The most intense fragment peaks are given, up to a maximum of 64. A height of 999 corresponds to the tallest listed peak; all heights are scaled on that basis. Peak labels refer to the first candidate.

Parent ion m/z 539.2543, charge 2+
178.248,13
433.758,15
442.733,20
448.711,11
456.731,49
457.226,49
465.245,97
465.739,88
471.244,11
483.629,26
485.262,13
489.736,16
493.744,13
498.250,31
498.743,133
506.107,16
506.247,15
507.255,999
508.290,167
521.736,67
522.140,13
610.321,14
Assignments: b8++ = 456.731, b5-NH3+ = 610.321, prec-CH4SO++ = 507.255
Proposed peptides:
1. RRGAWGNNM(+15.99) - low, 60%
2. anything else - low, 40%

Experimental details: Sample species: Homo sapiens. Sample details: material: CD34-enriched hematopoietic progenitor cells from mobilized blood; clinical group: benign (no hematological malignancy); extract: HLA class I peptides (W6/32 immunoaffinity); method: nano-LC-MS/MS, Orbitrap Fusion Lumos, CID, positive. Proteolytic digestion was not part of the sample preparation. Fragmented by CID.